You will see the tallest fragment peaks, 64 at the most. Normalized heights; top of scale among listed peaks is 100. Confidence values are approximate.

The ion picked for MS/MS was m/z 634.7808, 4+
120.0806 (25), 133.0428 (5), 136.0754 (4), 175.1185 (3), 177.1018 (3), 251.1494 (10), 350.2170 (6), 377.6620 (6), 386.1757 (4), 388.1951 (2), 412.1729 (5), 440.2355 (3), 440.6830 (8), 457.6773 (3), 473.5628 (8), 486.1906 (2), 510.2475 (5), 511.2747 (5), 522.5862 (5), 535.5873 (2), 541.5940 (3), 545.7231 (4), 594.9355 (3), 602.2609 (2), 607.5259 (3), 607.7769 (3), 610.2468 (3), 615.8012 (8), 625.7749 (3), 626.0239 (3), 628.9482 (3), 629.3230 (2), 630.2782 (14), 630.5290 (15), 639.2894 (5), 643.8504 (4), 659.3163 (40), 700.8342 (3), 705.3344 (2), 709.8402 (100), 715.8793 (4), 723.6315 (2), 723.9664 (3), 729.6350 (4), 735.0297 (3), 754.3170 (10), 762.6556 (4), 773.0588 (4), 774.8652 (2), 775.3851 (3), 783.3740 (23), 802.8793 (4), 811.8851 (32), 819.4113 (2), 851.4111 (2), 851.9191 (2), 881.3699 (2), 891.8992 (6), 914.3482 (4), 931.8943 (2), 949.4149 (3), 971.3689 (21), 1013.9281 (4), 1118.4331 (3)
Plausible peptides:
1. LHVC(cam)EDC(cam)GFTSSRPDTYAQHR: 0.99
PTMs: carbamidomethylation on C4 and carbamidomethylation on C7; Elemental formula: C105H158N34O36S2; Monoisotopic mass: 2535.1019 Da; Precursor mass error: -3.1 ppm; Backbone bonds with an ion: 15 of 20; Stretches of unproven order: L1-H2, S12-D15, Q19-H20
Fragment annotation: 175.1185 -> y1; 440.2355 -> y3; 511.2747 -> y4; 775.3851 -> y6; 388.1951 -> y6^2; 615.8012 -> y10^2; 659.3163 -> y11^2; 709.8402 -> y12^2; 473.5628 -> y12^3; 783.3740 -> y13^2; 522.5862 -> y13^3; 811.8851 -> y14^2; 541.5940 -> y14^3; 891.8992 -> y15^2; 594.9355 -> y15^3; 949.4149 -> y16^2; 1013.9281 -> y17^2; 729.6350 -> y18^3; 762.6556 -> y19^3; 251.1494 -> b2; 350.2170 -> b3; 510.2475 -> b4; 639.2894 -> b5; 754.3170 -> b6; 377.6620 -> b6^2; 914.3482 -> b7; 457.6773 -> b7^2; 971.3689 -> b8; 486.1906 -> b8^2; 1118.4331 -> b9; 610.2468 -> b10^2; 881.3699 -> b15^2; 931.8943 -> b16^2; 700.8342 -> y12-H2O^2; 774.8652 -> y13-NH3^2; 802.8793 -> y14-H2O^2; 630.2782 -> precursor-H2O^4; 630.5290 -> precursor-NH3^4; 120.0806 -> imm. F; 133.0428 -> imm. C(cam); 136.0754 -> imm. Y

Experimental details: Spectra were acquired by HCD fragmentation. Material: synthetic peptides.